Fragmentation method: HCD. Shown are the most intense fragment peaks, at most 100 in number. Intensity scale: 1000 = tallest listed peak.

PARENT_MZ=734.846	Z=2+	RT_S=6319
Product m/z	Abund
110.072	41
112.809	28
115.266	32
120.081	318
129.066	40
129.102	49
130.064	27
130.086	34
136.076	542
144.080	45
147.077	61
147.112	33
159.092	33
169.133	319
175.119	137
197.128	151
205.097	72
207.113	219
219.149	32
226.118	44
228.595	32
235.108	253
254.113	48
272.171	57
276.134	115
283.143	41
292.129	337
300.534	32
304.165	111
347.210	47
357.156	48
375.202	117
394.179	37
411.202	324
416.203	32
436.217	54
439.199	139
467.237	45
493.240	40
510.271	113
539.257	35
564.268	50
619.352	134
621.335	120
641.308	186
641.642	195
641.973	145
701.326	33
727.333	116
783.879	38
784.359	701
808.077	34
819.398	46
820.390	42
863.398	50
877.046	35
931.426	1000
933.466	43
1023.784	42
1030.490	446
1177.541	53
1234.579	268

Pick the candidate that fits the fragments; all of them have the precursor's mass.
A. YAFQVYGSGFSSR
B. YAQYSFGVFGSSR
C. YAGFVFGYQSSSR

C (YAGFVFGYQSSSR). The counts of b and y ions that match are 3 for A, 3 for B and 12 for C.

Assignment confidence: 99%
Peaks accounted for:
  931.426 y8
  784.359 y7
  136.076 imm Y
  1030.490 y9
  292.129 b3
  411.202 a4
  120.081 imm F
  1234.579 y11
  235.108 b2
  207.113 a2
  439.199 b4
  175.119 y1
  375.202 internal AGFV
  727.333 y6
  276.134 internal AGF
  304.165 internal GFV
  205.097 internal GF
  436.217 y4
  1177.541 y10
  564.268 y5
  129.066 internal AG